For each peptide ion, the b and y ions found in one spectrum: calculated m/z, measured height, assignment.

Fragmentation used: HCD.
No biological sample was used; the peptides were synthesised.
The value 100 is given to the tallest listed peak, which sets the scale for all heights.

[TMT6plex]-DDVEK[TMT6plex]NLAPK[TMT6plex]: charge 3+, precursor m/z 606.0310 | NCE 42
237.168;1% (y2(2+))|345.197;20% (b1)|376.276;26% (y1)|386.250;2% (y5(2+))|460.224;56% (b2)|473.328;100% (y2)|523.300;7% (b5(2+))|544.366;22% (y3)|
559.292;12% (b3)|564.879;5% (y6(2+))|580.322;29% (b6(2+))|629.400;3% (y7(2+))|636.864;15% (b7(2+))|657.450;7% (y4)|672.382;10% (b8(2+))|678.934;4% (y8(2+))|
688.335;17% (b4)|736.448;3% (y9(2+))|771.493;4% (y5)|1045.593;1% (b5)|1159.636;4% (b6)

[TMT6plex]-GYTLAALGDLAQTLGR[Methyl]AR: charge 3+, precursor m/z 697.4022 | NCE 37
175.119;25% (y1)|237.151;2% (y4(2+))|246.156;9% (y2)|287.192;10% (b1)|293.693;3% (y5(2+))|344.217;6% (y6(2+))|408.246;6% (y7(2+))|443.764;8% (y8(2+))|
450.255;13% (b2)|473.294;4% (y4)|500.307;100% (y9(2+))|551.303;24% (b3)|557.820;6% (y10(2+))|586.331;5% (y11(2+))|642.873;5% (y12(2+))|664.387;35% (b4)|
678.391;8% (y13(2+))|687.426;9% (y6)|713.910;10% (y14(2+))|735.424;51% (b5)|770.452;10% (y15(2+))|806.461;68% (b6)|815.485;8% (y7)|820.976;9% (y16(2+))|
886.522;7% (y8)|902.507;4% (y17(2+))|919.545;12% (b7)|923.025;11% (b16(2+))|958.544;11% (b17(2+))|976.567;3% (b8)|999.606;6% (y9)|1091.593;43% (b9)|
1171.654;5% (y11)|1204.677;4% (b10)|1275.715;4% (b11)|1355.775;2% (y13)

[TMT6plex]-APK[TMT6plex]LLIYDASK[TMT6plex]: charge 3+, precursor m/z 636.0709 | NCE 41
301.207;59% (b1)|376.276;26% (y1)|378.263;21% (b3(2+))|398.260;2% (b2)|434.805;66% (b4(2+))|463.308;31% (y2)|491.347;100% (b5(2+))|534.345;81% (y3)|
547.889;36% (b6(2+))|629.420;7% (b7(2+))|649.372;44% (y4)|686.934;48% (b8(2+))|722.452;7% (b9(2+))|754.976;3% (y9(2+))|755.518;8% (b3)|765.968;3% (b10(2+))|
803.503;54% (y10(2+))|812.435;67% (y5)|868.602;11% (b4)|925.519;34% (y6)|981.686;12% (b5)|1038.603;19% (y7)|1094.770;6% (b6)|1151.687;12% (y8)|
1257.833;1% (b7)|1372.860;6% (b8)

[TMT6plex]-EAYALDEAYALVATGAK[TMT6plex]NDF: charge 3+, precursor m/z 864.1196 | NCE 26
491.264;7% (y7(2+))|526.782;10% (y8(2+))|752.414;34% (y4)|823.451;41% (y5)|880.473;100% (y6)|981.520;68% (y7)|1021.504;12% (b7)|1052.557;61% (y8)|
1092.541;41% (b8)|1098.601;32% (b17(2+))|1151.626;29% (y9)|1326.641;24% (b10)

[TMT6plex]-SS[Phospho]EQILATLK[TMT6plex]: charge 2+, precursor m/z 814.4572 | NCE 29
317.202;32% (b1)|376.276;100% (y1)|484.201;29% (b2)|489.360;39% (y2)|590.407;57% (y3)|613.243;22% (b3)|661.445;74% (y4)|741.302;36% (b4)|
854.386;46% (b5)|887.613;34% (y6)|967.470;32% (b6)|1015.671;25% (y7)|1038.507;20% (b7)|1144.714;38% (y8)|1311.712;3% (y9)

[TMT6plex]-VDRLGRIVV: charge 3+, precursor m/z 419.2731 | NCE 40
118.086;36% (y1)|217.155;21% (y2)|300.687;46% (b3(2+))|329.239;46% (b1)|330.239;3% (y3)|385.740;26% (b5(2+))|406.777;41% (y7(2+))|444.266;100% (b2)|
463.790;8% (b6(2+))|464.290;33% (y8(2+))|486.340;5% (y4)|520.332;5% (b7(2+))|543.361;41% (y5)|656.445;31% (y6)|770.472;10% (b5)

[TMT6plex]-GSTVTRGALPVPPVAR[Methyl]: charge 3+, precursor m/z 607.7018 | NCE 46
189.135;100% (y1)|228.650;6% (y4(2+))|260.172;7% (y2)|277.176;15% (y5(2+))|287.192;9% (b1)|359.240;4% (y3)|374.224;11% (b2)|416.248;10% (b6(2+))|
444.759;8% (b7(2+))|456.293;24% (y4)|475.271;100% (b3)|480.277;30% (b8(2+))|536.819;69% (b9(2+))|553.346;51% (y5)|574.340;96% (b4)|585.346;30% (b10(2+))|
634.880;38% (b11(2+))|652.414;5% (y6)|675.387;33% (b5)|683.406;2% (b12(2+))|749.467;38% (y7)|862.551;5% (y8)|888.510;3% (b7)|933.588;3% (y9)|
959.547;3% (b8)|990.609;11% (y10)|1072.631;20% (b9)|1268.752;2% (b11)|1447.874;6% (y14)

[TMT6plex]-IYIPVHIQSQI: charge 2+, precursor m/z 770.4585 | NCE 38
260.160;3% (y2)|343.254;17% (b1)|347.193;3% (y3)|475.251;2% (y4)|476.795;77% (b6(2+))|506.318;34% (b2)|533.337;13% (b7(2+))|597.366;14% (b8(2+))|
619.402;78% (b3)|640.882;6% (b9(2+))|704.911;2% (b10(2+))|716.454;9% (b4)|725.394;4% (y6)|815.523;100% (b5)|921.515;2% (y8)|952.582;14% (b6)|
1065.666;2% (b7)

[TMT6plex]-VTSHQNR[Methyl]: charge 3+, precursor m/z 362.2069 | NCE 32
189.135;38% (y1)|284.651;31% (y4(2+))|303.178;29% (y2)|329.239;40% (b1)|378.691;11% (y6(2+))|430.286;37% (b2)|431.236;100% (y3)|517.318;68% (b3)|
655.327;10% (y5)

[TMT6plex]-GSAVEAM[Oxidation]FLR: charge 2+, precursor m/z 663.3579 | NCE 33
175.119;100% (y1)|287.192;25% (b1)|288.203;12% (y2)|374.224;22% (b2)|435.271;14% (y3)|445.261;24% (b3)|544.329;41% (b4)|653.344;26% (y5)|
673.372;97% (b5)|744.409;60% (b6)|782.387;5% (y6)|881.455;4% (y7)|891.444;29% (b7)|952.492;6% (y8)|1038.513;15% (b8)|1039.524;11% (y9)|
1151.597;8% (b9)

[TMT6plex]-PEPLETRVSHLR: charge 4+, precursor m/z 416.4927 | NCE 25
175.119;7% (y1)|288.203;3% (y2)|290.175;5% (y7(3+))|327.223;3% (b1)|333.189;2% (y8(3+))|384.235;1% (y6(2+))|403.235;31% (y10(3+))|425.262;2% (y3)|
434.759;32% (y7(2+))|456.266;78% (b2)|499.281;100% (y8(2+))|512.294;2% (y4)|553.318;13% (b3)|555.823;47% (y9(2+))|604.349;45% (y10(2+))|611.362;2% (y5)|
619.851;2% (b9(2+))|666.402;4% (b4)|668.870;1% (y11(2+))|795.445;2% (b5)

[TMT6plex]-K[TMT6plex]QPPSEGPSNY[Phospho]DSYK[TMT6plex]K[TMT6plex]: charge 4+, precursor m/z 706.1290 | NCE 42
294.218;38% (b1(2+))|358.247;100% (b2(2+))|367.270;10% (y2(2+))|376.276;43% (y1)|406.773;26% (b3(2+))|448.802;10% (y3(2+))|492.318;68% (y4(2+))|498.816;18% (b5(2+))|
547.276;5% (y9(3+))|549.832;21% (y5(2+))|563.337;36% (b6(2+))|587.428;49% (b1)|591.848;30% (b7(2+))|640.374;4% (b8(2+))|671.346;11% (y6(2+))|683.890;10% (b9(2+))|
703.010;8% (y14(3+))|715.487;44% (b2)|728.368;9% (y7(2+))|733.534;6% (y2)|740.912;7% (b10(2+))|771.884;11% (y8(2+))|820.410;11% (y9(2+))|848.921;14% (y10(2+))|
919.940;7% (b12(2+))|956.958;12% (y12(2+))|983.629;10% (y4)|1005.485;15% (y13(2+))|1054.011;4% (y14(2+))|1098.656;8% (y5)|1125.667;6% (b6)|1182.688;6% (b7)

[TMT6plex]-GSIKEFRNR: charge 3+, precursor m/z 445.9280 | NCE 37
175.119;88% (y1)|289.162;24% (y2)|296.669;55% (y4(2+))|445.263;5% (y3)|446.260;100% (b6(2+))|487.308;17% (b3)|524.311;9% (b7(2+))|592.331;12% (y4)|
615.403;16% (b4)|721.374;7% (y5)|744.445;19% (b5)|891.514;6% (b6)

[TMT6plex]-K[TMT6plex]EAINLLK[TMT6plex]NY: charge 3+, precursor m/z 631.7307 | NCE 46
182.081;3% (y1)|294.218;6% (b1(2+))|358.739;66% (b2(2+))|394.258;48% (b3(2+))|450.800;27% (b4(2+))|507.821;100% (b5(2+))|564.363;19% (b6(2+))|587.428;12% (b1)|
620.905;3% (b7(2+))|653.382;23% (y3)|716.471;28% (b2)|766.466;14% (y4)|787.508;22% (b3)|879.550;6% (y5)|900.592;10% (b4)|993.593;6% (y6)|
1014.635;33% (b5)|1106.677;3% (y7)|1127.719;5% (b6)|1240.803;3% (b7)